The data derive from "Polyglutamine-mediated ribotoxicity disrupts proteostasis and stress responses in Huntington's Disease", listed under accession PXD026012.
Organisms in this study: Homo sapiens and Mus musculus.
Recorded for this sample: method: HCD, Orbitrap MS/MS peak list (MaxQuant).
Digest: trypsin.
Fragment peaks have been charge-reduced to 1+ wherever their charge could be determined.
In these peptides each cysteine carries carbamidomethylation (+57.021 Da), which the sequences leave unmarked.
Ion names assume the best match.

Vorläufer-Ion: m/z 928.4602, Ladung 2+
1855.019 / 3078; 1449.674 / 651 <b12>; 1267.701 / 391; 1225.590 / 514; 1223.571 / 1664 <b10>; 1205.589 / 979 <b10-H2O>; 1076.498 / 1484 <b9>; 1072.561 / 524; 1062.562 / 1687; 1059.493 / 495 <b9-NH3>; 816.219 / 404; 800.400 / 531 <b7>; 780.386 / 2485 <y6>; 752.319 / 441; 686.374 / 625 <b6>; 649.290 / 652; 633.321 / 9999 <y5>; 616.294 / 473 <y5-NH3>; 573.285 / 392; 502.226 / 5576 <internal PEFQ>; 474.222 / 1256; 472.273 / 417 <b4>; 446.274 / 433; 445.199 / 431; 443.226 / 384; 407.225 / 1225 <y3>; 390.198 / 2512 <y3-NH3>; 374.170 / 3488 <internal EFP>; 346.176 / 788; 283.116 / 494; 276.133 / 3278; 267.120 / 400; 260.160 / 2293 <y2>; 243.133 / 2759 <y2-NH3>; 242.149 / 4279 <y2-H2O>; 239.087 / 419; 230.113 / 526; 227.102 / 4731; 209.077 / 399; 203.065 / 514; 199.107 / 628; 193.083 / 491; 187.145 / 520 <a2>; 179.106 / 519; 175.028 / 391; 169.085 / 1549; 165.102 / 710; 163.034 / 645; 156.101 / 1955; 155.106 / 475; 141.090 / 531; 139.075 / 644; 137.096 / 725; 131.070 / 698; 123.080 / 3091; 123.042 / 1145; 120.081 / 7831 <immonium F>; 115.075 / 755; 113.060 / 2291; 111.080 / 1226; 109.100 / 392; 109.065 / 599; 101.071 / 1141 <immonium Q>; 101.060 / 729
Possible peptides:
1) LTGK(lac)DVNFEFPEFQL (confidence 0.75)
Measured neutral mass: 1854.906 Da